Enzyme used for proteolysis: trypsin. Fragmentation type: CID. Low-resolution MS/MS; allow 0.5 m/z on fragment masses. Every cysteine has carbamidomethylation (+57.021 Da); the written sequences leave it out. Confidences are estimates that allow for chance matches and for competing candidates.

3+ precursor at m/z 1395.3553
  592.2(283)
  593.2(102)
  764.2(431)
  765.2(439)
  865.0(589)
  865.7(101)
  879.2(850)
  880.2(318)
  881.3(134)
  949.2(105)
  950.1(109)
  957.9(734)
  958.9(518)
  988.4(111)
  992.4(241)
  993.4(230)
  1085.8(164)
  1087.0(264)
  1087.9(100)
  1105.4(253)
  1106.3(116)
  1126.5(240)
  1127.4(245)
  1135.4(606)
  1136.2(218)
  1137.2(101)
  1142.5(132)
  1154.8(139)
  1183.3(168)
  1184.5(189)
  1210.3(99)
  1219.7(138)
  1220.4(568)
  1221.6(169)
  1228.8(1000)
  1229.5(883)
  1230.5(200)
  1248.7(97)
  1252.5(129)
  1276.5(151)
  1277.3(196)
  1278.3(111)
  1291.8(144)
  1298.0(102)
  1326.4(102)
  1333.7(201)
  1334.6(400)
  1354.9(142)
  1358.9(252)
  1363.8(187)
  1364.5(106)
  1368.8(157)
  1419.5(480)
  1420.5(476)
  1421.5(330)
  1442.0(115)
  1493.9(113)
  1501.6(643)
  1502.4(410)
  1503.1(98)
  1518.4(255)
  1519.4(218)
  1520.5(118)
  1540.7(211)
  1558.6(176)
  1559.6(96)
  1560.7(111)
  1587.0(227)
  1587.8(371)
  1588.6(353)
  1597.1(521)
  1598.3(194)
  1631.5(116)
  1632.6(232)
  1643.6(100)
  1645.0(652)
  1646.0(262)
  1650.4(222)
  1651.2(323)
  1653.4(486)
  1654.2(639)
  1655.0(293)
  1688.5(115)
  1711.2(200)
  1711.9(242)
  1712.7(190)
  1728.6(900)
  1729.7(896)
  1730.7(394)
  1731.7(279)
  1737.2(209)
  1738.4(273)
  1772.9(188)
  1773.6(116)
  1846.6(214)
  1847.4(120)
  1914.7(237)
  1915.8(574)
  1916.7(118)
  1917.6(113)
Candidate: FSNYEAWLGDPTHIGPSAQVVWPIVGQEILN(deam)GDVGGGFR
Match probability: 0.90
Modified residues: deamidation on N31
Chemical formula: C192H279N49O57
Matched intensity: 46%
Cleavages seen: 15 of 38
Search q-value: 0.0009
Ion assignments:
592.2	y(6)+
764.2	y(8)+
879.2	y(9)+
992.4	y(10)+
1105.4	y(11)+
1419.5	y(14)+
1728.6	y(17)+
865.0	y(17)++
1914.7	y(18)+
957.9	y(18)++
1248.7	y(24)++
1558.6	y(30)++
1643.6	y(32)++
1737.2	y(33)++
1183.3	b(10)+
1688.5	b(15)+
1085.8	b(20)++
1135.4	b(21)++
1228.8	b(22)++
1540.7	b(28)++
1597.1	b(29)++
1653.4	b(30)++
1711.2	b(31)++
1846.6	b(34)++
1364.5	b(12)-NH3+
1126.5	b(21)-H2O++
1252.5	a(11)+
1277.3	y(25)++ or b(23)++
1333.7	b(24)++ or y(26)++
1518.4	b(13)+ or y(15)+
1587.8	y(31)++ or b(29)-H2O++
1631.5	b(14)+ or y(16)+
593.2	y(6)+ M+1
880.2	y(9)+ M+1
1106.3	y(11)+ M+1
1420.5	y(14)+ M+1
1729.7	y(17)+ M+1